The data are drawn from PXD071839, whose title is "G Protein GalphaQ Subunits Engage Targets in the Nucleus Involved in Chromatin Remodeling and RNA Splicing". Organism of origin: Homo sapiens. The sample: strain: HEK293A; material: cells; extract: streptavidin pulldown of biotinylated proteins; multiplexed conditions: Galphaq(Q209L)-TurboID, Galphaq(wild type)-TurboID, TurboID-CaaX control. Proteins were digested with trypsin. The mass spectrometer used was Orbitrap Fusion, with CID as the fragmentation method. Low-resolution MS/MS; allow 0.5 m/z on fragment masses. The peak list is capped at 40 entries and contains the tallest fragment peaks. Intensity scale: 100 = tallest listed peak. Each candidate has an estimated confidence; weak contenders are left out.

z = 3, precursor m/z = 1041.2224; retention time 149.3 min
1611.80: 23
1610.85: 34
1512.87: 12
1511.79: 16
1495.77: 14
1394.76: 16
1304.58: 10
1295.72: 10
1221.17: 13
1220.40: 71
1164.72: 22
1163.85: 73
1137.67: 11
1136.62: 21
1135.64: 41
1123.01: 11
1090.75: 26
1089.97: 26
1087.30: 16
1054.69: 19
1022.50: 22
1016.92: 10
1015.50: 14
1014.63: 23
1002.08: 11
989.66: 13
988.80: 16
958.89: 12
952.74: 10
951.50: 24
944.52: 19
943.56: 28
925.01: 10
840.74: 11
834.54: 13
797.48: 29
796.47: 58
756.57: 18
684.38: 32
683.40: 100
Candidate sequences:
1) [TMTpro]-YEQLLALC[Carbamidomethyl]VTDPETGLAFLPLSGGPR: 90%
Modifications: a TMTpro tag on the N-terminus and carbamidomethylation on C8
Molecular formula: C135[13C]7H226N32[15N]2O42S
Theoretical neutral mass: 3120.6490 Da
Error: -1.2 ppm
Cleavages seen: 11 of 25
Protein match: Epiplakin (EPPK1, P58107)
Position in protein: 448-473
Order not fixed by the main ion series: Y1-L5, P12-L16, P20-R26
Assigned peaks: {"683.40": "y7", "1163.85": "b18^2+", "1220.40": "b19^2+", "796.47": "y8", "1135.64": "b7", "1610.85": "b11", "684.38": "y7 M+1", "797.48": "y8 M+1", "943.56": "y9", "1089.97": "b17^2+", "951.50": "b5", "1014.63": "y10", "1611.80": "b11 M+1", "1022.50": "b6", "1136.62": "b7 M+1", "1054.69": "b16^2+", "944.52": "y9 M+1", "756.57": "y15^2+", "1394.76": "b9", "1511.79": "y15", "1015.50": "y10 M+1", "1495.77": "b10", "1512.87": "y15 M+1", "1295.72": "b8"}